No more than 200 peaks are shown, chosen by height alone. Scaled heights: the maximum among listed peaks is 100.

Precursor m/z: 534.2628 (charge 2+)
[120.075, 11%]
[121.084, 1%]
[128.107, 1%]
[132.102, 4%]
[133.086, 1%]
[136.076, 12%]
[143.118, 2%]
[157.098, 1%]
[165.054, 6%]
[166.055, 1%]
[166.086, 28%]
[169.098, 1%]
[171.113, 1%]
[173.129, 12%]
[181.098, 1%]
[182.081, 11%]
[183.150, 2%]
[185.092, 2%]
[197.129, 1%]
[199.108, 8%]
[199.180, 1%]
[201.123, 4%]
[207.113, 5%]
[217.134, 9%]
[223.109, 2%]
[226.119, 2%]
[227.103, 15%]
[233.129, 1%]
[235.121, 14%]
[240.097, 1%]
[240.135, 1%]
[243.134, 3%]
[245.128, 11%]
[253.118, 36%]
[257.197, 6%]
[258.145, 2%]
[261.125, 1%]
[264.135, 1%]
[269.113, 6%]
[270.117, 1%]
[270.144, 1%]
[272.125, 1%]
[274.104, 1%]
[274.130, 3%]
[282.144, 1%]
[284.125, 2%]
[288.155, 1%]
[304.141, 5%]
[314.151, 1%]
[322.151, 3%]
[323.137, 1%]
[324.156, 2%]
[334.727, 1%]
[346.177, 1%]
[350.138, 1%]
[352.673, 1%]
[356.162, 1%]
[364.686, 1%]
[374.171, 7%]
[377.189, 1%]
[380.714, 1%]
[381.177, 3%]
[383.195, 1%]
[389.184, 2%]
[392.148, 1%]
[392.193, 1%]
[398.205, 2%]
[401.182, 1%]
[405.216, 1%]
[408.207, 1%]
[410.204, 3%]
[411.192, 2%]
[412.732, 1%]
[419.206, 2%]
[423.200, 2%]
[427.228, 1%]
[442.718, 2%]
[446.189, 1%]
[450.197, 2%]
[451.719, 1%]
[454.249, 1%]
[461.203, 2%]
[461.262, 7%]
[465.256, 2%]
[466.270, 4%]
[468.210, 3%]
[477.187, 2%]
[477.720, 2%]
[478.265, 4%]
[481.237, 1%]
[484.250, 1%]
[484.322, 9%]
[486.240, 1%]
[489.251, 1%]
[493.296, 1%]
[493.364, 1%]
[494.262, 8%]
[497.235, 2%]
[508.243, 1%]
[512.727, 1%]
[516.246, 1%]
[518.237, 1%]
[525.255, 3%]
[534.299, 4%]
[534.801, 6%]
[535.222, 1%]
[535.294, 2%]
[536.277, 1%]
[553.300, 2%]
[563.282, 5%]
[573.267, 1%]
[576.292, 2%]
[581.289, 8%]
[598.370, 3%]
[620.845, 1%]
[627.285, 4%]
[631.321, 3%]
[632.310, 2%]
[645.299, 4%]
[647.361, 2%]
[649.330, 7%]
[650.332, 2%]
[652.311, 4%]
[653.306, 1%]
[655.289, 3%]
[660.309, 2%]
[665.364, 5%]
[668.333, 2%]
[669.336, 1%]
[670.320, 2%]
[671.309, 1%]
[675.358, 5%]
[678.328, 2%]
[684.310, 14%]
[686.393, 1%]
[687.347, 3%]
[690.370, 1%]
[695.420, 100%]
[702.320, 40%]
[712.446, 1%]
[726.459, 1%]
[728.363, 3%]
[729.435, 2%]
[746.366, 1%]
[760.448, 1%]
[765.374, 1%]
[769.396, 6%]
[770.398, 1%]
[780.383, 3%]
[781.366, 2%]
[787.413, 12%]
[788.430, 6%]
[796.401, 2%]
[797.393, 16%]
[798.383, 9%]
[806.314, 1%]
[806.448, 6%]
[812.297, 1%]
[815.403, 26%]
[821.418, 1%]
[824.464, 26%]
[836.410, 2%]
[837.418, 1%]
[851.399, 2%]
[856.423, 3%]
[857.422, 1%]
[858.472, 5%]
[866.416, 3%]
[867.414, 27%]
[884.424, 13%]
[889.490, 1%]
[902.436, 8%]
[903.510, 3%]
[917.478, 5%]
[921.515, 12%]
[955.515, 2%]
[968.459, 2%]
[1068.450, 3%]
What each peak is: 166.09 (y1+) | 253.12 (y2+) | 746.37 (y7+) | 235.12 (b2+) | 322.15 (b3+) | 419.21 (b4+) | 645.30 (b6+) | 702.32 (b7+) | 815.40 (b8+) | 408.21 (b8++) | 902.44 (b9+) | 451.72 (b9++) | 405.22 (y4-H2O+) | 728.36 (y7-H2O+) | 304.14 (b3-H2O+) | 627.29 (b6-H2O+) | 314.15 (b6-H2O++) | 684.31 (b7-H2O+) | 797.39 (b8-H2O+) | 884.42 (b9-H2O+) | 442.72 (b9-H2O++) | 787.41 (a8+) | 525.26 (precursor-H2O++) | 240.14 (internal-GLS-H2O) | 258.15 (internal-GLS) | 264.14 (internal-PSP-H2O) | 282.14 (internal-PSP) | 284.13 (internal-PEG) | 324.16 (internal-PPE) | 381.18 (internal-PPEG) | 494.26 (internal-PPEGL) | 508.24 (internal-PSPPE) | 581.29 (internal-PPEGLS)
Rank 1: HPSPPEGLSF (confidence 99%)
Chemical formula: C49H70N12O15
Calculated mass: 1066.5084 Da
Share of listed intensity explained: 33%
Bonds covered: 7 of 9
Species: Homo sapiens
Observed mass: 1066.511 Da
Probable second peptide in the scan: FPEPNPRVI (2+, m/z 534.80): 132.10 (y1+) | 245.13 (b2+) | 374.17 (b3+) | 484.32 (y4+) | 598.37 (y5+) | 695.42 (y6+) | 824.46 (y7+) | 921.52 (y8+)

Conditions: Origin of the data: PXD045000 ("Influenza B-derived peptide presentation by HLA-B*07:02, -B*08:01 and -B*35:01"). The biological source of the sample is Homo sapiens. Sample conditions: strain: C1R.B*35:01; material: B-lymphoblastoid cells; genotype: transfected with HLA-B*35:01; treatment: uninfected; extract: HLA class I peptides immunopurified with W6/32 antibody; fraction: pool 9. The workflow contained no protease digestion step. The mass spectrometer was Q Exactive.